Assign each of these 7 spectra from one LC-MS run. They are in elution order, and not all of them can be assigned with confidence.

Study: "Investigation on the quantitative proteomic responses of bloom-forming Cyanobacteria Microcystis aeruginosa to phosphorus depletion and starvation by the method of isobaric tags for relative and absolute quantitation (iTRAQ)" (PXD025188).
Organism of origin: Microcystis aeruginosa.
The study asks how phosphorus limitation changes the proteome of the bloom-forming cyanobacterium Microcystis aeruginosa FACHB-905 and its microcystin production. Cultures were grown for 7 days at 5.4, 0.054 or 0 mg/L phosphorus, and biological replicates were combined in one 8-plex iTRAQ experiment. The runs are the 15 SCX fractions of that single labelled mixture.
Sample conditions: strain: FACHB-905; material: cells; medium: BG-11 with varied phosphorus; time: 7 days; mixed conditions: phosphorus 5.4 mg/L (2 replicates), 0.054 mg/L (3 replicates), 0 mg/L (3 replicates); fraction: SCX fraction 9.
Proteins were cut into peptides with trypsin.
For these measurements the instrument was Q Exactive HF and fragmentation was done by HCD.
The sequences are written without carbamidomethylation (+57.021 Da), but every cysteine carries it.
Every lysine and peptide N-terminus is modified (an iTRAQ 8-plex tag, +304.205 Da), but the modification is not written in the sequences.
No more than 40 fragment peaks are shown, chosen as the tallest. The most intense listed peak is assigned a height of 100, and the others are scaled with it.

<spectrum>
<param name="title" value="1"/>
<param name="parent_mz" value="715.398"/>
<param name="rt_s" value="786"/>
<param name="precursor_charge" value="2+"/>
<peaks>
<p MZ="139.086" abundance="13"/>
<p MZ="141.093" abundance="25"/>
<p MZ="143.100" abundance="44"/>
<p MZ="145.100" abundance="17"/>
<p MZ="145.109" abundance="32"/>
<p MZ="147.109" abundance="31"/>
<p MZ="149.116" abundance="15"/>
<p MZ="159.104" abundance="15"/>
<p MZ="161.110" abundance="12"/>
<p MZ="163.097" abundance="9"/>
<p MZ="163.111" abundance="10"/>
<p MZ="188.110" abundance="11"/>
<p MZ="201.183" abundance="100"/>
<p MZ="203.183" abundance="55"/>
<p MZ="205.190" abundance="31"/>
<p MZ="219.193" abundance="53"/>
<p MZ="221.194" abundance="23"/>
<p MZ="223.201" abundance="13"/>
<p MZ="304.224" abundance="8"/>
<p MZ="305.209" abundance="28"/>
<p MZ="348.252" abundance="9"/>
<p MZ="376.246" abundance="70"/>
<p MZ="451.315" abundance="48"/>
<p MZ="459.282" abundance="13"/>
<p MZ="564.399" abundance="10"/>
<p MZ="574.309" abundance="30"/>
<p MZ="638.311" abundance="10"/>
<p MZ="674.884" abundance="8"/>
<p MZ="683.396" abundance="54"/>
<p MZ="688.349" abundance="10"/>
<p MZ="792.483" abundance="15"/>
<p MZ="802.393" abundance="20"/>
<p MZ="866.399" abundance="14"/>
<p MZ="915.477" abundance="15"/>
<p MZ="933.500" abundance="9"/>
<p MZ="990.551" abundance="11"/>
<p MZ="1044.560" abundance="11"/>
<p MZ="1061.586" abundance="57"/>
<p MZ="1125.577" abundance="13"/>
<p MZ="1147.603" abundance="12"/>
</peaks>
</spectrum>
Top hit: AM(+15.99)DNNLK
Confidence: 60%
Peak annotations:
| m/z | ion |
|---|---|
| 451.315 | y_1 |
| 564.399 | y_2 |
| 792.483 | y_4 |
| 376.246 | b_1 |
| 638.311 | b_3 |
| 866.399 | b_5 |
| 990.551 | y_6-CH4SO |
| 459.282 | b_2-CH4SO |
| 574.309 | b_3-CH4SO |
| 688.349 | b_4-CH4SO |
| 802.393 | b_5-CH4SO |
| 915.477 | b_6-CH4SO |
| 348.252 | a_1 |
| 683.396 | prec-CH4SO 2+ |
| 305.209 | intact tag |

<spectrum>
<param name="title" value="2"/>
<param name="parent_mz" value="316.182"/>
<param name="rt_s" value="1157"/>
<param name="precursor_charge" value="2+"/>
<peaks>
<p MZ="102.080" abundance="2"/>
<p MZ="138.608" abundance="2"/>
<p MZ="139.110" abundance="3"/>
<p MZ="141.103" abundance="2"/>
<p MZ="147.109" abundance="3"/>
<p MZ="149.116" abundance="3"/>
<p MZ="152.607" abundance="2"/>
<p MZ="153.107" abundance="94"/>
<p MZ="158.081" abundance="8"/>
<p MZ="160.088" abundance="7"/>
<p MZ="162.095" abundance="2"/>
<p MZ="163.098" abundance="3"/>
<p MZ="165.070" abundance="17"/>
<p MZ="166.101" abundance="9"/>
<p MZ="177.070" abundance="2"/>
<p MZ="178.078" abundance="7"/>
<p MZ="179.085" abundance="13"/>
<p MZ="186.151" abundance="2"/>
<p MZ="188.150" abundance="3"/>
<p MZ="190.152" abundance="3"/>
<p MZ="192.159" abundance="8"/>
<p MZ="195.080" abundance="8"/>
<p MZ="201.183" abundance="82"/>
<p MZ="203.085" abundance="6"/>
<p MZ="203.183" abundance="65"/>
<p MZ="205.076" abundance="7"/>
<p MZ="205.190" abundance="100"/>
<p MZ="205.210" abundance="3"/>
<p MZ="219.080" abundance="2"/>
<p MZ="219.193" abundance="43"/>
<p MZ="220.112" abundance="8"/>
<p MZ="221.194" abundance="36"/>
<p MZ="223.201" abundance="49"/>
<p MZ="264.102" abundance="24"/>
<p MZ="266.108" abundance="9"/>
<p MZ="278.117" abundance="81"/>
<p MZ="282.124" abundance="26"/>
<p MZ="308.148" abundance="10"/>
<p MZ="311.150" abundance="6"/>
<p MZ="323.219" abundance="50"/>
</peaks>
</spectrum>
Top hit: unknown

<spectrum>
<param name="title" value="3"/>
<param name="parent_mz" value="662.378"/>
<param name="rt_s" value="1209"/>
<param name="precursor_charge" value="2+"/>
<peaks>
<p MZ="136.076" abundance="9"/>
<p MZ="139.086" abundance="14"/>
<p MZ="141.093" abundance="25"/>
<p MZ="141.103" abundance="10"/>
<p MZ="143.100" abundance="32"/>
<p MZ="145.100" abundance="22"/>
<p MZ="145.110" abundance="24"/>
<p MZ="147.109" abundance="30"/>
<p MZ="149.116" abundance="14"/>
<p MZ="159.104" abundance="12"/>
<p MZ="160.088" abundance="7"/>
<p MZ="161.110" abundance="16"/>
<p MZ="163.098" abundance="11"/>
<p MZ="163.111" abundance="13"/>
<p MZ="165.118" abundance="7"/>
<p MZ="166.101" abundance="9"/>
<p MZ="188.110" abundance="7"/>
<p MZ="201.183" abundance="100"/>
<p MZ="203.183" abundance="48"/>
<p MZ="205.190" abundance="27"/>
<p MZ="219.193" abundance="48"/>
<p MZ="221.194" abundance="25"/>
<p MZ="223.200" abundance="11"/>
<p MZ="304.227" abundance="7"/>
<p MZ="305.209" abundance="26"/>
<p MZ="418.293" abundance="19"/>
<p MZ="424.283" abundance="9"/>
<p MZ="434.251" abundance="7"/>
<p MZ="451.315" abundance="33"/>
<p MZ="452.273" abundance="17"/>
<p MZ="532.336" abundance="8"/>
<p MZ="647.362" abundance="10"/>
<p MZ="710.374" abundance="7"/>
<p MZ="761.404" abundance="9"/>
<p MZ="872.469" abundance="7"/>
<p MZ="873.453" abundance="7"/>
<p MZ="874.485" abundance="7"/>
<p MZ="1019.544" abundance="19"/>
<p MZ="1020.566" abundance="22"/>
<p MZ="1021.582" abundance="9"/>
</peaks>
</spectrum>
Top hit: FGSGGYK
Confidence: 30%
Peak annotations:
| m/z | ion |
|---|---|
| 451.315 | y_1 |
| 872.469 | y_6 |
| 452.273 | b_1 |
| 710.374 | b_5 |
| 424.283 | a_1 |
| 136.076 | immonium Y |
| 305.209 | intact tag |

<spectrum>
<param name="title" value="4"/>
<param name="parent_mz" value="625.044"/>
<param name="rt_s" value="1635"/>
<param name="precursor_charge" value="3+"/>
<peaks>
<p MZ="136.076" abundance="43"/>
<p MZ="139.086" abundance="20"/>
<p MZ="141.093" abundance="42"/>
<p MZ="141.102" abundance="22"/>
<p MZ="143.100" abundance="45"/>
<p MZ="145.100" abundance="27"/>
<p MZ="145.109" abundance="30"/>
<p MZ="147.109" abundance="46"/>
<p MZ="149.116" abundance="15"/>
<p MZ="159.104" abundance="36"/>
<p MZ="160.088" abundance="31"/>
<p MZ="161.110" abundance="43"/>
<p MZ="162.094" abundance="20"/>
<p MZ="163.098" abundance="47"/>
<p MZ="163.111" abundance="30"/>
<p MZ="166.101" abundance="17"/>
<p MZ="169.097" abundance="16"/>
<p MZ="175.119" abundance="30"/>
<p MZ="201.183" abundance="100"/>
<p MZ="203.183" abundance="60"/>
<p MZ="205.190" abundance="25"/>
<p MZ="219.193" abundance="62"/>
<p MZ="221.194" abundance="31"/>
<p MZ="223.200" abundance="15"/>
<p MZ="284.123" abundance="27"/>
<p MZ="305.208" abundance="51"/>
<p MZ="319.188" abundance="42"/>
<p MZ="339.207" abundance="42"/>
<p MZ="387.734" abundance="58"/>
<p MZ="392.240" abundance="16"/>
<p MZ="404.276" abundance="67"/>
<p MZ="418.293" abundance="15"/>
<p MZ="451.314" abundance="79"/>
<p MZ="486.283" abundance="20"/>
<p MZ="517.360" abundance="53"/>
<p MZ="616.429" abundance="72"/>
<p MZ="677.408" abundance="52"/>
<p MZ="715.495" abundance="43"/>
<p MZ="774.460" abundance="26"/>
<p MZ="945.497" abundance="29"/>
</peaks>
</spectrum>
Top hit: VIVVPADTPPEK
Confidence: 95%
Mods: only the fixed ones | Share of listed intensity explained: 37% | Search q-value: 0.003
Peak annotations:
| m/z | ion |
|---|---|
| 451.314 | y_1 |
| 677.408 | y_3 |
| 339.207 | y_3 2+ |
| 774.460 | y_4 |
| 387.734 | y_4 2+ |
| 404.276 | b_1 |
| 517.360 | b_2 |
| 616.429 | b_3 |
| 715.495 | b_4 |
| 284.123 | int PAD |
| 305.208 | intact tag |

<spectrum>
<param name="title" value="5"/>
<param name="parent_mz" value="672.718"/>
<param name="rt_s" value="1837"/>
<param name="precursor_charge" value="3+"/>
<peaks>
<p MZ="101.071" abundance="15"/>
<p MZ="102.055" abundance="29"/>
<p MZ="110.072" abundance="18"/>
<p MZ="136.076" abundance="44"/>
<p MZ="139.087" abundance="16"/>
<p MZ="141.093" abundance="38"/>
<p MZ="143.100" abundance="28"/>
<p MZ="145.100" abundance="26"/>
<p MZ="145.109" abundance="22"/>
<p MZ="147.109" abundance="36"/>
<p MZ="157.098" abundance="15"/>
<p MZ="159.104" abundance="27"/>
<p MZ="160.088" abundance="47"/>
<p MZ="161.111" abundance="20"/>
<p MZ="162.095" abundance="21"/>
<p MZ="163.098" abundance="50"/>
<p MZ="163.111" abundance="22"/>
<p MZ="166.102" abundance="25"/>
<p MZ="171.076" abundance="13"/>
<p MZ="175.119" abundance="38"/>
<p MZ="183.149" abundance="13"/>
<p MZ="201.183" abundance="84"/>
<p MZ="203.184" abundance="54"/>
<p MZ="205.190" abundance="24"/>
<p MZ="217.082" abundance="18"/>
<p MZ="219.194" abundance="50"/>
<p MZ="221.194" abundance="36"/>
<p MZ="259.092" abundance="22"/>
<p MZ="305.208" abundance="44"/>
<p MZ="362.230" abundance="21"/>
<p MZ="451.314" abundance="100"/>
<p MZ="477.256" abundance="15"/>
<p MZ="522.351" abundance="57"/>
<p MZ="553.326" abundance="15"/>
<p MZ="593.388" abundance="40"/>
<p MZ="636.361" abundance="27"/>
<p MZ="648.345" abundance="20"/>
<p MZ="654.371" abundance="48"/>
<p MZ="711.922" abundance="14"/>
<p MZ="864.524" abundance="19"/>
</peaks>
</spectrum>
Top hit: TFTPLTSEELAAK
Confidence: 99%
Mods: only the fixed ones | Share of listed intensity explained: 28% | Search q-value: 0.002
Peak annotations:
| m/z | ion |
|---|---|
| 451.314 | y_1 |
| 522.351 | y_2 |
| 593.388 | y_3 |
| 553.326 | b_2 |
| 654.371 | b_3 |
| 636.361 | b_3-H2O |
| 102.055 | immonium E |
| 305.208 | intact tag |

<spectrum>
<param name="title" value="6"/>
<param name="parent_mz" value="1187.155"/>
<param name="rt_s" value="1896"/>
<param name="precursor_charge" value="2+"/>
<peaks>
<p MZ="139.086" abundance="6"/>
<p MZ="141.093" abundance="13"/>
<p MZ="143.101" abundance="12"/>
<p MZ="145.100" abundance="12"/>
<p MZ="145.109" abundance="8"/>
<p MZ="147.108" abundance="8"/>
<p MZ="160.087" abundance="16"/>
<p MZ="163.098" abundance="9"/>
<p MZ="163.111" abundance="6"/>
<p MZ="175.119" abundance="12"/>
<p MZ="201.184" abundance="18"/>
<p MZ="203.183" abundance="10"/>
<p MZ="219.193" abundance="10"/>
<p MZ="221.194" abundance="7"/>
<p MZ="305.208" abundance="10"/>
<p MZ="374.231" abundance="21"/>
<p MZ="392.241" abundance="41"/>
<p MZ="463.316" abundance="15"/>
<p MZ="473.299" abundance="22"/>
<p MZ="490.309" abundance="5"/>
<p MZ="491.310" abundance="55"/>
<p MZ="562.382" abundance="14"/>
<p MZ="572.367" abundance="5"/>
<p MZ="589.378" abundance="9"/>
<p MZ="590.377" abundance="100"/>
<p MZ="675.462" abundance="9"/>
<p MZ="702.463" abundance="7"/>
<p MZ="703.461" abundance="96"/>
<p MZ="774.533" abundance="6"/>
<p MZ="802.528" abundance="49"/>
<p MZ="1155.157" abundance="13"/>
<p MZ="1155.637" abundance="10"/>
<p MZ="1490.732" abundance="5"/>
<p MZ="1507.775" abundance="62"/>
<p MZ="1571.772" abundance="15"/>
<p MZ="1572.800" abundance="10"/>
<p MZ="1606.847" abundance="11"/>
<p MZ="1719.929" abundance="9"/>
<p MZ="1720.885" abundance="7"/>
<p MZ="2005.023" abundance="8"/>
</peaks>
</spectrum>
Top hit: SVVIVPGYGM(+15.99)AVAQAQHAVR
Confidence: 80%
Next best: SVVIVP(+15.99)GYGMAVAQAQHAVR, probability 5%
Positional isomers that this scan does not fully resolve.
Peak annotations, assuming the first:
| m/z | ion |
|---|---|
| 175.119 | y_1 |
| 1571.772 | y_15 |
| 392.241 | b_1 |
| 491.310 | b_2 |
| 590.377 | b_3 |
| 703.461 | b_4 |
| 802.528 | b_5 |
| 1507.775 | y_15-CH4SO |
| 473.299 | b_2-H2O |
| 572.367 | b_3-H2O |
| 463.316 | a_2 |
| 562.382 | a_3 |
| 675.462 | a_4 |
| 774.533 | a_5 |
| 305.208 | intact tag |

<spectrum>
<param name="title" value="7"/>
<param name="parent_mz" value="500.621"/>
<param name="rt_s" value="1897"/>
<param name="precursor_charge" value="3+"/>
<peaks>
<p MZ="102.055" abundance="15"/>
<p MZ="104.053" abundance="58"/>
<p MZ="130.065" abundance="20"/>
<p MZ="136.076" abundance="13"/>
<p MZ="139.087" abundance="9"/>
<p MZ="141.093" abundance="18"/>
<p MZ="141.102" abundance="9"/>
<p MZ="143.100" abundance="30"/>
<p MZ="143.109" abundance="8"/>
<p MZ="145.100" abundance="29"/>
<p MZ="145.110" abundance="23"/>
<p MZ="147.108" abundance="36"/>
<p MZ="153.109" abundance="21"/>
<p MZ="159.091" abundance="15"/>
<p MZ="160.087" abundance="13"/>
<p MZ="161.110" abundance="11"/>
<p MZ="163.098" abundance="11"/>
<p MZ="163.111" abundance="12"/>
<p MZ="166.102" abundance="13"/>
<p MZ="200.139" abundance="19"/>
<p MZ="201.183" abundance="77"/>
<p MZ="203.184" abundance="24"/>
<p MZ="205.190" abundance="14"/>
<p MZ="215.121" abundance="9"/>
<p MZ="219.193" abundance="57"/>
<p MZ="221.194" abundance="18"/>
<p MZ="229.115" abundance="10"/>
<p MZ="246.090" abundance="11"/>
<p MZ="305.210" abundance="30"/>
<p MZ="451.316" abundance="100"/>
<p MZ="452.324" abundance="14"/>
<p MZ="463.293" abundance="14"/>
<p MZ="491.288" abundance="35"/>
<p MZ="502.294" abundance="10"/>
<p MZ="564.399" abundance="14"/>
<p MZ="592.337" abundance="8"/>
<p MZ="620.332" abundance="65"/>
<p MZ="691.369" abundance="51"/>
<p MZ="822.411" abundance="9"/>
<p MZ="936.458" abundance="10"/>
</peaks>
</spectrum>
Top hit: WEAMNIK
Confidence: 99%
Mods: only the fixed ones | Share of listed intensity explained: 44% | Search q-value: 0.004
Peak annotations:
| m/z | ion |
|---|---|
| 451.316 | y_1 |
| 564.399 | y_2 |
| 491.288 | b_1 |
| 620.332 | b_2 |
| 691.369 | b_3 |
| 822.411 | b_4 |
| 936.458 | b_5 |
| 463.293 | a_1 |
| 592.337 | a_2 |
| 102.055 | immonium E |
| 104.053 | immonium M |
| 159.091 | immonium W |
| 305.210 | intact tag |